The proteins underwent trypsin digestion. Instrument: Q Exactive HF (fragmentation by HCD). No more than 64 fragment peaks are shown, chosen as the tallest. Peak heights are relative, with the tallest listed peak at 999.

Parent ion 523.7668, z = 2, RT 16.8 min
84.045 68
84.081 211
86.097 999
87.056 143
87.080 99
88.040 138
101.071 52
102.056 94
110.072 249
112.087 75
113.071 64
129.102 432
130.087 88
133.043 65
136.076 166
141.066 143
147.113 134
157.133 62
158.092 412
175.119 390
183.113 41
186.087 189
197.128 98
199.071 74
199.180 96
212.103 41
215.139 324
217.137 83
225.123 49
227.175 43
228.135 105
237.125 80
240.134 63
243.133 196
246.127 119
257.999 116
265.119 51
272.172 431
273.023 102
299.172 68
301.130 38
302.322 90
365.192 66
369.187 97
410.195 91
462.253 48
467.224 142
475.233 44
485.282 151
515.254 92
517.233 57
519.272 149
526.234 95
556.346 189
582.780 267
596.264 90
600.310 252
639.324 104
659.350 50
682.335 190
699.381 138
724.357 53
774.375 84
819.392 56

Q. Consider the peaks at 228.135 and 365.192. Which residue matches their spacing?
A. Peak-to-peak difference 137.057; matches histidine (H), residue mass 137.059.

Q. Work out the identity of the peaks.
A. 175.12 = y1 +R | 519.27 = y4 +AIC[Carbamidomethyl] | 682.34 = y5 +Y | 819.39 = y6 +H | 410.20 = y6^2 | 467.22 = y7^2 +N | 228.14 = b2 +IN | 365.19 = b3 +H | 158.09 = y1-NH3 | 515.25 = prec-NH3^2 | 86.10 = L/I immonium | 87.06 = N immonium | 110.07 = H immonium | 112.09 = R-NH3 immonium | 133.04 = C(cam) immonium | 136.08 = Y immonium

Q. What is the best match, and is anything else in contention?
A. INHYAIC[Carbamidomethyl]R, 0.90

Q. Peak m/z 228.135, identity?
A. m/z 228.135 = b2; the first 2 residues (IN), charge 1+.

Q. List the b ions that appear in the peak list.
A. b2 and b3.

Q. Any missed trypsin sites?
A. Count: 0.